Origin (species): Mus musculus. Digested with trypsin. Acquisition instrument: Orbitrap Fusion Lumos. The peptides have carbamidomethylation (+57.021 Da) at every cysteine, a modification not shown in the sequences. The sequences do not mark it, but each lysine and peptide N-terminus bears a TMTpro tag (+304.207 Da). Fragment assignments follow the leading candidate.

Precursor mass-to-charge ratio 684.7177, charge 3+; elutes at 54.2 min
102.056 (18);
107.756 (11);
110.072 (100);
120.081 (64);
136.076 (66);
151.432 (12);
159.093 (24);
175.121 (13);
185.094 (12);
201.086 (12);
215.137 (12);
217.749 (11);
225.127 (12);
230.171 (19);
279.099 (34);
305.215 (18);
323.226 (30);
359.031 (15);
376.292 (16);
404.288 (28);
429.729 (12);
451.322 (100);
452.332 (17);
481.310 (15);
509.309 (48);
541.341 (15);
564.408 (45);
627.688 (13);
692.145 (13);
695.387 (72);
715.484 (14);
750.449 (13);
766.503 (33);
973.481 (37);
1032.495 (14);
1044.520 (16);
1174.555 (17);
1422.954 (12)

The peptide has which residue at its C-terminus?
Lysine, K.

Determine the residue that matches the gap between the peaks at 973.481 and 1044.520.
The peaks are 71.039 apart, matching alanine (A) with residue mass 71.037.

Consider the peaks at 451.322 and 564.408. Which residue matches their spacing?
The match is leucine or isoleucine (L/I): gap 113.086, residue mass 113.084.

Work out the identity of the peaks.
y1+ 451.32, y2+ 564.41, y4+ 766.50, b2+ 509.31, b3+ 695.39, b5+ 973.48, b6+ 1044.52, a2+ 481.31, internal AE 201.09, internal YD 279.10, E immonium 102.06, F immonium 120.08, Y immonium 136.08, W immonium 159.09, cleaved tag 305.22

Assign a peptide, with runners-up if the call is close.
{"GFWYDAEITTLK": "secure"}

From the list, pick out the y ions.
y1, y2 and y4.

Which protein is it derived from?
E3 ubiquitin-protein ligase UHRF2 (Uhrf2, Q7TMI3), residues 262 to 273.

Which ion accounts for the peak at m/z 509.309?
m/z 509.309 = b2+; the first 2 residues (GF), charge 1+.

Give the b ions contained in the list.
b2, b3, b5 and b6.